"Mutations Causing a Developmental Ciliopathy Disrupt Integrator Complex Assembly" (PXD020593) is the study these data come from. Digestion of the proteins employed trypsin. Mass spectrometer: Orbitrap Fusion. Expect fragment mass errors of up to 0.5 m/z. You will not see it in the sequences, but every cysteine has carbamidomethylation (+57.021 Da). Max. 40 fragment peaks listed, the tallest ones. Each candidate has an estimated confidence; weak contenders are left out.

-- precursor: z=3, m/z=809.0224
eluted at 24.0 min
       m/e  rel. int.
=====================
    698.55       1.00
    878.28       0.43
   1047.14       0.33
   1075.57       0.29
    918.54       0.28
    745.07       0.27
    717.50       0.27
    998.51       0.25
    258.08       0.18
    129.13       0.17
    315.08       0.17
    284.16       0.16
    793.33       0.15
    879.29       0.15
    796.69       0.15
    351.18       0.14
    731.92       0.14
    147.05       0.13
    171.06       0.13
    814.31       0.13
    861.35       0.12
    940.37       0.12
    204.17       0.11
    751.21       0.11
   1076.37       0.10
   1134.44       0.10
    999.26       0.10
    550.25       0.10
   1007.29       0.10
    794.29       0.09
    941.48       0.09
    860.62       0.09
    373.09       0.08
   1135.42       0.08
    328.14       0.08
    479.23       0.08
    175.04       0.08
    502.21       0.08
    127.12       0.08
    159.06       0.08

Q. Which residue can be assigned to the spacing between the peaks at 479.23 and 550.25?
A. Observed 71.02, residue mass 71.04, matched to alanine (A).

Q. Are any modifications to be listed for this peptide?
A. The answer is no.

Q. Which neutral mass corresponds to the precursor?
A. A neutral mass of 2424.045 Da follows from (m/z − 1.00728) × 3.

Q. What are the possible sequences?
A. SSTGPCDEESIQGHFGWAQFGK [near certain]

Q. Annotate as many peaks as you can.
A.
ion	m/z
y1	147.05
y2	204.17
y3	351.18
y4	479.23
y5	550.25
y7	793.33
y8	940.37
y10	1134.44
y13++	731.92
y14++	796.69
y15++	861.35
y16++	918.54
y17++	998.51
y18++	1047.14
y18+++	698.55
y19++	1075.57
y19+++	717.50
y20+++	751.21
b2	175.04
y1-H2O	129.13
b3-H2O	258.08
b4-H2O	315.08
imm W	159.06
y7 13C	794.29
y8 13C	941.48
y10 13C	1135.42

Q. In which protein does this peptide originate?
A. Uncharacterized protein, isoform I (Dmel\CG43736, M9PGK3, Drosophila melanogaster), residues 139 to 160; the same sequence is also encoded elsewhere (other genes: 3).

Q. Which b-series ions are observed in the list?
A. b2.